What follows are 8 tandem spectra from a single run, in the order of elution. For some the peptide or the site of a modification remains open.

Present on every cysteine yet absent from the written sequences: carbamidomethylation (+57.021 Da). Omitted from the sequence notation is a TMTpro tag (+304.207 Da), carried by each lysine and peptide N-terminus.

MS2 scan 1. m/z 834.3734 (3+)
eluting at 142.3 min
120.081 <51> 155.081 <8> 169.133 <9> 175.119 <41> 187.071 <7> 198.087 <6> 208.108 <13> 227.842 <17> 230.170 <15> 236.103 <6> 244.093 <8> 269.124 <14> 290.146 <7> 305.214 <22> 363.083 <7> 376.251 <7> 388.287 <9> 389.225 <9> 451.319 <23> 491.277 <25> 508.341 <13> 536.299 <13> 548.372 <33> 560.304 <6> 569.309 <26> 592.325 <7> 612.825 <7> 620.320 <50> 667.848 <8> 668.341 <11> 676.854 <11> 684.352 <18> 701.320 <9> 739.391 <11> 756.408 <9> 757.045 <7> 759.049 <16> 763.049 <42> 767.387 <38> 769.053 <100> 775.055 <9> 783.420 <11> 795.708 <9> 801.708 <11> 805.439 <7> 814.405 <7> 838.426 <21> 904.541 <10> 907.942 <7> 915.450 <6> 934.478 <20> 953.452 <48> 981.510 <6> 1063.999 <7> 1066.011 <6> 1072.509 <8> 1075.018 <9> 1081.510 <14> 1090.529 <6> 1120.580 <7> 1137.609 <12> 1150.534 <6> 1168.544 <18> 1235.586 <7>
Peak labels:
y1: 175.119
b1: 376.251
b2: 491.277
b3: 620.320
b4: 767.387
b5: 838.426
b6: 953.452
b7: 1081.510
b8: 1168.544
y11-98: 1235.586
b8-18: 1150.534
a3: 592.325
a4: 739.391
parent-98^3+: 801.708
internal-PGN: 269.124
F immonium: 120.081
whole tag: 305.214
Potential peptides:
1) ADEFADQSPGNLSSS(ph)S(ph)LRR: 20%
2) ADEFADQSPGNLSS(ph)SS(ph)LRR: 15%
3) ADEFADQSPGNLS(ph)SSS(ph)LRR: 15%
4) ADEFADQSPGNLSS(ph)S(ph)SLRR: 15%
Same sequence; the site is what is uncertain.

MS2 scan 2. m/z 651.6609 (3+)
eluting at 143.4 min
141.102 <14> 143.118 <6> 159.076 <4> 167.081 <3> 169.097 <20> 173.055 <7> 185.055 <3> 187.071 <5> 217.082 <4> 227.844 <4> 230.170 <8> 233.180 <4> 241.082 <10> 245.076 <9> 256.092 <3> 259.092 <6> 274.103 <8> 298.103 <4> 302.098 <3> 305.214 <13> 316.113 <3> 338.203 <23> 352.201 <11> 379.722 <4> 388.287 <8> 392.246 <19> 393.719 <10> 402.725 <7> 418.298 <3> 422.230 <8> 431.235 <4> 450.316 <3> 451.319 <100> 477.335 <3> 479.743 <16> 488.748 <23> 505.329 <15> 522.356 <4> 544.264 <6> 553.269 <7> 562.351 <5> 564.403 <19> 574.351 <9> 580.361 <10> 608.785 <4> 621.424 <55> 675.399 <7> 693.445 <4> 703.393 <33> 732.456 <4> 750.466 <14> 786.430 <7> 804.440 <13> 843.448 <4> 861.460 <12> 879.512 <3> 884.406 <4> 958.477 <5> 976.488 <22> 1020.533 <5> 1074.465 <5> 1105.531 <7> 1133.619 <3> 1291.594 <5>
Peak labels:
y1: 451.319
y2: 564.403
y3: 621.424
y4: 750.466
y5: 879.512
b1: 392.246
b2: 505.329
b7: 1074.465
y4-18: 732.456
b3-98: 574.351
b4-98: 703.393
b5-98: 804.440
b5-18: 884.406
b6-98: 861.460
b7-98: 976.488
b8-98: 1105.531
b10-98: 1291.594
a2: 477.335
internal-TG: 159.076
internal-GD: 173.055
internal-EG: 187.071
internal-DE-28: 217.082
internal-EE-18: 241.082
internal-DE: 245.076
internal-TGD-18: 256.092
internal-EE: 259.092
internal-TGD: 274.103
internal-EEG-18: 298.103
internal-GDE: 302.098
internal-EEG: 316.113
whole tag: 305.214
Potential peptides:
1) SIS(ph)ETGDEEGLK: 99%
Elemental formula: C67[13C]14H136N15[15N]4O33P | Precursor error: -1.4 ppm | Share of listed intensity explained: 62% | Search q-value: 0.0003 | Source protein: Bromodomain and PHD finger-containing protein 3 (BRPF3, Q9ULD4) | Taxon: Homo sapiens

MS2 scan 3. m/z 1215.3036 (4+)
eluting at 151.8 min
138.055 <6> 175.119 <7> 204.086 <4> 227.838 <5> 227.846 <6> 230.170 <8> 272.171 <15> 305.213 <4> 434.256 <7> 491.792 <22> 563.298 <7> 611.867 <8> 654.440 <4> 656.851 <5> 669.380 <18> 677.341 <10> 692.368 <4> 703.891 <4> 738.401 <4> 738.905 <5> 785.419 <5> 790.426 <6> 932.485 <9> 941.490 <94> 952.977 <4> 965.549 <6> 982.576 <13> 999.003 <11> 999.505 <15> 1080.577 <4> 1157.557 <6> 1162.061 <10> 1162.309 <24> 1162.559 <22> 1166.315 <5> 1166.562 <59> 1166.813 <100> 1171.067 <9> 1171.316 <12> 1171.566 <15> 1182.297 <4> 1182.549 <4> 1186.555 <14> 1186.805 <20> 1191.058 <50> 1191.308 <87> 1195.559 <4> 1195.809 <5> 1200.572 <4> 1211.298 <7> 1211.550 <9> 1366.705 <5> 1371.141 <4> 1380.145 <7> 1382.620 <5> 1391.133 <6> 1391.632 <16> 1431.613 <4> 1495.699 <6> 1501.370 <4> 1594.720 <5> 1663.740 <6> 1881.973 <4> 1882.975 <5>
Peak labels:
y1: 175.119
y2: 272.171
y5: 654.440
y8: 982.576
y8^2+: 491.792
y11^2+: 656.851
y12^2+: 692.368
y14^2+: 785.419
y17: 1881.973
y17^2+: 941.490
y18^2+: 999.003
y22^2+: 1200.572
b1: 434.256
b2: 563.298
b3: 677.341
b4: 790.426
b5^2+: 611.867
b6^2+: 669.380
y8-17: 965.549
y9-17: 1080.577
y12-17: 1366.705
y17-18^2+: 932.485
y25-17^2+: 1371.141
b7-98^2+: 703.891
whole tag: 305.213
y18^2+ isotope: 999.505
y17 isotope: 1882.975
Potential peptides:
1) EENIKDS(ph)S(ph)GQEDETQSSNDDPSQSVASQDAQEIIRPR: 45%
2) EENIKDS(ph)SGQEDET(ph)QSSNDDPSQSVASQDAQEIIRPR: 20%
3) EENIKDS(ph)SGQEDETQS(ph)SNDDPSQSVASQDAQEIIRPR: 10%
4) EENIKDS(ph)SGQEDETQSS(ph)NDDPSQSVASQDAQEIIRPR: 5%
Same sequence; the site is what is uncertain.
Source protein: Mesoderm induction early response protein 1 (MIER1, Q8N108) | Taxon: Homo sapiens

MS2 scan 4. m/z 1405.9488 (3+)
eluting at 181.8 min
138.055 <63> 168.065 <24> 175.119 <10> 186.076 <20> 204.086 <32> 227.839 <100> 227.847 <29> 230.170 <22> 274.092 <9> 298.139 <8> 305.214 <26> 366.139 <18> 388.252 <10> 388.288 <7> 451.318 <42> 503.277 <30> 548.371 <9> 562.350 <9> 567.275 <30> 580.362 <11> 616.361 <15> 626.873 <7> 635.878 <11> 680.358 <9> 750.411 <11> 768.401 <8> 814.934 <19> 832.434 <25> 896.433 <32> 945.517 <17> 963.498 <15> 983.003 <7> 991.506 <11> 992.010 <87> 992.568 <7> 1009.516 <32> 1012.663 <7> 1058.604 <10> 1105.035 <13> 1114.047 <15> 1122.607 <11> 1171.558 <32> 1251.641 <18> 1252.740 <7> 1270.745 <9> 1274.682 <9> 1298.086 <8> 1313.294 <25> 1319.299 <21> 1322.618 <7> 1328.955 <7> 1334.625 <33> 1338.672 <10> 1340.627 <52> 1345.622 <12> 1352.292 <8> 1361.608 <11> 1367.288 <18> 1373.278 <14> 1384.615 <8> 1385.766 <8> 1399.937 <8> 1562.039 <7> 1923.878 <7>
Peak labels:
y1: 451.318
y2: 580.362
y3: 1012.663
y5: 1270.745
y5^2+: 635.878
y6: 1385.766
y7^2+: 750.411
y8^2+: 814.934
y11^2+: 963.498
y12^2+: 992.010
y14^2+: 1114.047
y15^2+: 1171.558
b2: 567.275
b3: 680.358
b5: 896.433
b6: 1009.516
b7: 1122.607
b8: 1251.641
b9: 1338.672
y2-18: 562.350
y5-18: 1252.740
y5-18^2+: 626.873
y12-18^2+: 983.003
y14-18^2+: 1105.035
b2-64: 503.277
b3-64: 616.361
b5-64: 832.434
b6-64: 945.517
b6-18: 991.506
b7-64: 1058.604
b9-64: 1274.682
parent-98^3+: 1373.278
parent-64^3+: 1384.615
parent-18^3+: 1399.937
internal-PAE: 298.139
whole tag: 305.214
Potential peptides:
1) M(ox)DISEILESS(ph)S(ph)SDDEDGPAEENDEEKEK: 35%
2) M(ox)DISEILESSS(ph)S(ph)DDEDGPAEENDEEKEK: 30%
3) M(ox)DISEILESS(ph)SS(ph)DDEDGPAEENDEEKEK: 25%
Same sequence; the site is what is uncertain.
Source protein: AT-rich interactive domain-containing protein 4A (ARID4A, P29374) | Taxon: Homo sapiens

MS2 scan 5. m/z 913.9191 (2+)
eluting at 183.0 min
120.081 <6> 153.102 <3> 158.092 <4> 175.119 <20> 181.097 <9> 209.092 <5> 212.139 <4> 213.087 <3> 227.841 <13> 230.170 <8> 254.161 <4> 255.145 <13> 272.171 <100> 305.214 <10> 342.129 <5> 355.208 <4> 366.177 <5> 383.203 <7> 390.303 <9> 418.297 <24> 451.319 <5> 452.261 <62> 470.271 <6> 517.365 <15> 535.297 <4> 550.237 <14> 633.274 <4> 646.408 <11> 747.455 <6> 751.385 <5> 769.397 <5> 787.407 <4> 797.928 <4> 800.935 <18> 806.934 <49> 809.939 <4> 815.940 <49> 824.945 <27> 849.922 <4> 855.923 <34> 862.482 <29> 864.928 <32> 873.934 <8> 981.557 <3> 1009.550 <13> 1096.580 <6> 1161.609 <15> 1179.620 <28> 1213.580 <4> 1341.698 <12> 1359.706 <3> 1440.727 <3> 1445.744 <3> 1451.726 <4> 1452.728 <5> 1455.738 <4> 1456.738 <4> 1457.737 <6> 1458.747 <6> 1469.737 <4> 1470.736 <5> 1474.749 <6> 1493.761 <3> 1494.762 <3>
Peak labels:
y1: 175.119
y2: 272.171
y4: 550.237
b1: 418.297
b2: 517.365
b3: 646.408
b4: 747.455
b5: 862.482
b6: 1009.550
b7: 1096.580
y1-17: 158.092
y2-18: 254.161
y2-17: 255.145
y3-98: 355.208
y4-98: 452.261
y5-98: 633.274
b8-98: 1179.620
a1: 390.303
a6: 981.557
parent-98^2+: 864.928
F immonium: 120.081
whole tag: 305.214
Potential peptides:
1) LVETDFST(ph)PT(ph)PR: 99%
Elemental formula: C68[13C]7H122N16[15N]2O30P2 | Precursor error: +0.6 ppm | Share of listed intensity explained: 52% | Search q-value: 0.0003 | Source protein: Mis18-binding protein 1 (MIS18BP1, Q6P0N0) | Taxon: Homo sapiens

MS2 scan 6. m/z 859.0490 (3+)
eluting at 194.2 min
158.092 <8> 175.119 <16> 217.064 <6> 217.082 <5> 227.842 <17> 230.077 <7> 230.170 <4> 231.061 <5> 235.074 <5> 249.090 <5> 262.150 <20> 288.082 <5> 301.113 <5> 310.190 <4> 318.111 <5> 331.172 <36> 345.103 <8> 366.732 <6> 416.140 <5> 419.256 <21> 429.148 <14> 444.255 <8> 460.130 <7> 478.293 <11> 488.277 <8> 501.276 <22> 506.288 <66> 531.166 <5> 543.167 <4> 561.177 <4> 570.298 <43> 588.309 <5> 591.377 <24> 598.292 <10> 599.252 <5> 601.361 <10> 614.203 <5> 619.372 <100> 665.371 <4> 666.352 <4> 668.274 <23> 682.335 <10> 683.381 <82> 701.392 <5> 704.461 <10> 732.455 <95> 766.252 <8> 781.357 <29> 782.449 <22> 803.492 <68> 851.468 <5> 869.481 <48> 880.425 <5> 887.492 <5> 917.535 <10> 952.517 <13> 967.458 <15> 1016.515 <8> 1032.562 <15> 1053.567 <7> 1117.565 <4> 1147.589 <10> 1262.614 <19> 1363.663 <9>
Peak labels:
y1: 175.119
y2: 262.150
y3: 429.148
y5: 599.252
y6: 766.252
b1: 419.256
b2: 506.288
b3: 619.372
b4: 732.455
b5: 803.492
b7: 917.535
b8: 1032.562
b9: 1147.589
b10: 1262.614
b11: 1363.663
y1-17: 158.092
y3-98: 331.172
y4-98: 444.255
y5-98: 501.276
y6-98: 668.274
y7-98: 781.357
y8-98: 880.425
y9-98: 967.458
b2-18: 488.277
b3-18: 601.361
a2: 478.293
a3: 591.377
a4: 704.461
internal-M(ox)S-18: 217.064
internal-DT: 217.082
internal-GGD: 230.077
internal-DD: 231.061
internal-M(ox)S: 235.074
internal-TM(ox): 249.090
internal-GDD: 288.082
internal-AGGD: 301.113
internal-GGDD: 345.103
Potential peptides:
1) NSLLAGGDDDTM(ox)SVIS(ph)GIS(ph)SR: 95%
2) NSLLAGGDDDTM(ox)SVIS(ph)GISS(ph)R: 5%
Same sequence; the site is what is uncertain.
Elemental formula: C92[13C]7H170N26[15N]2O45P2S | Precursor error: +0.2 ppm | Share of listed intensity explained: 68% | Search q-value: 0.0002 | Source protein: Cohesin subunit SA-2 (STAG2, Q8N3U4) | Taxon: Homo sapiens

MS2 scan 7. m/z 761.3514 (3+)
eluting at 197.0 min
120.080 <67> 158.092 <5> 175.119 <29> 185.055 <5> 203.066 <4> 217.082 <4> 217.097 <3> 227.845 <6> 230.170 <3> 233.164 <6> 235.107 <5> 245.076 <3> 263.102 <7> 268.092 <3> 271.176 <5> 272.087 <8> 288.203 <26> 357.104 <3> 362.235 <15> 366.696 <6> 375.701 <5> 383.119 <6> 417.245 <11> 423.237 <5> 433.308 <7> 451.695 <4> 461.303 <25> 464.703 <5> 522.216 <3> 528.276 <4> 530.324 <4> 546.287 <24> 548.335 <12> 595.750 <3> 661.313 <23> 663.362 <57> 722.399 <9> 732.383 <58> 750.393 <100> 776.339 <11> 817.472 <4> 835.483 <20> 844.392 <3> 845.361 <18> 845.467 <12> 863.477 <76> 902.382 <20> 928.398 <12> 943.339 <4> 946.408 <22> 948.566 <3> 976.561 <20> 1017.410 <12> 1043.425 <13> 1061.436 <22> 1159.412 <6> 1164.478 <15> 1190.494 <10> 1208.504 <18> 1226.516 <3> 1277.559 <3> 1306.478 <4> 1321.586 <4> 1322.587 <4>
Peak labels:
y1: 175.119
y2: 288.203
y3: 417.245
y4: 546.287
y5: 661.313
y6: 776.339
y7: 943.339
y9: 1159.412
y10: 1306.478
b1: 362.235
b2: 461.303
b3: 548.335
b4: 663.362
b5: 750.393
b6: 863.477
b7: 976.561
y1-17: 158.092
y2-17: 271.176
y4-18: 528.276
y7-98: 845.361
y8-98: 946.408
y9-98: 1061.436
y10-98: 1208.504
y11-98: 1321.586
b3-18: 530.324
b5-18: 732.383
b6-18: 845.467
a2: 433.308
a5: 722.399
a6: 835.483
a7: 948.566
internal-SD-18: 185.055
internal-SD: 203.066
internal-DT: 217.082
internal-FD-28: 235.107
internal-DE: 245.076
internal-FD: 263.102
F immonium: 120.080
y11-98 isotope: 1322.587
Potential peptides:
1) GVSDSLLFDTS(ph)DDEELR: 98%
Elemental formula: C87[13C]7H150N21[15N]2O40P | Precursor error: +0.0 ppm | Share of listed intensity explained: 82% | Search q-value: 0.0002 | Source protein: Fasciculation and elongation protein zeta-2 (FEZ2, Q9UHY8) | Taxon: Homo sapiens

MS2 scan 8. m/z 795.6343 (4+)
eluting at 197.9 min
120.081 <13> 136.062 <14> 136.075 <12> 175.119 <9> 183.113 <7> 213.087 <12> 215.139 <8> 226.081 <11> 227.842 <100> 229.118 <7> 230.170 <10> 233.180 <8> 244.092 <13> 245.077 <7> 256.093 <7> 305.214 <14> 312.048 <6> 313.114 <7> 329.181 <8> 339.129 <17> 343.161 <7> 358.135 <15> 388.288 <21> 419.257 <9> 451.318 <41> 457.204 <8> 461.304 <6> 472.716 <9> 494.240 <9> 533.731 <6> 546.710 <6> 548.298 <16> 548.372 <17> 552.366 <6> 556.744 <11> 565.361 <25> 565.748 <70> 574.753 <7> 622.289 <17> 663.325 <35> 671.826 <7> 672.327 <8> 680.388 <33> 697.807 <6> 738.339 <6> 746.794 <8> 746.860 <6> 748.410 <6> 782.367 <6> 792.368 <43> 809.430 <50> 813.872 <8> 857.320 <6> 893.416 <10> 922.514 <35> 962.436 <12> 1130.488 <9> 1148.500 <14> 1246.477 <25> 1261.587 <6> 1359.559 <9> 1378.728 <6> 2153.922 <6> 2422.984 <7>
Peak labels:
y1: 451.318
y2: 565.361
y3: 680.388
y4: 809.430
y5: 922.514
b1: 419.257
b2: 548.298
b3: 663.325
b4: 792.368
b5: 893.416
b8: 1246.477
b9: 1359.559
b6-98: 962.436
b8-98: 1148.500
b9-98: 1261.587
internal-TIN: 329.181
internal-ENV: 343.161
internal-NEN: 358.135
internal-NENV: 457.204
whole tag: 305.214
Potential peptides:
1) NEDETS(ph)ADLVETINENVIEDNK: 98%
Elemental formula: C117[13C]14H214N29[15N]4O55P | Precursor error: +0.9 ppm | Share of listed intensity explained: 43% | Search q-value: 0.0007 | Source protein: Activating transcription factor 7-interacting protein 1 (ATF7IP, Q6VMQ6) | Taxon: Homo sapiens

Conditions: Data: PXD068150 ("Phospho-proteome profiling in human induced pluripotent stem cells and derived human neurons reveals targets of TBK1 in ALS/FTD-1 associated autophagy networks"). Sampled organism(s): Homo sapiens. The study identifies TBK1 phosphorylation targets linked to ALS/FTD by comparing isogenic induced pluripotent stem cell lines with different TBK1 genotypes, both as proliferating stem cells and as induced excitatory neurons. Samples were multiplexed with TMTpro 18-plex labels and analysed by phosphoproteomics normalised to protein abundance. Conditions of this sample: method: TMTpro 18-plex, Orbitrap HCD MS2. Protein cleavage by trypsin. The peptide ions were fragmented by HCD.